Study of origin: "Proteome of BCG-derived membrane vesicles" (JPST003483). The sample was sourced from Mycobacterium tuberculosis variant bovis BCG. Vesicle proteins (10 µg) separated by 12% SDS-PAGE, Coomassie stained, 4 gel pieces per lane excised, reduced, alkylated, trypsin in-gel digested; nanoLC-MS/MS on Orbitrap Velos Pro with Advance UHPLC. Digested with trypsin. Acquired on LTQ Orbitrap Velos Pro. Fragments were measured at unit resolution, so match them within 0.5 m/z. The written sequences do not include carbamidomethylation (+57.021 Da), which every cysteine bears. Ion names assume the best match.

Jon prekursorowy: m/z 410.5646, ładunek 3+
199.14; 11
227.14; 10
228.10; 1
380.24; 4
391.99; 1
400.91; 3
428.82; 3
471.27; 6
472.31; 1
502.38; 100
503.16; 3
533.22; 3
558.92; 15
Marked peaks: y8²⁺ at 502.38, y9²⁺ at 558.92, a2 at 199.14, b2 at 227.14, b6²⁺ at 380.24
Possible identities:
1. ILFNRDPAQR (very likely)
Formula: C54H88N18O15; Monoisotopic mass: 1228.6677 Da; Precursor error: +3.5 ppm; Bonds covered: 3 of 9; From protein: UPF0182 protein Rv3193c (Rv3193c, P9WFL3); Location: 567-576; Species: Mycobacterium tuberculosis; Order not fixed by the main ion series: F3-D6, P7-R10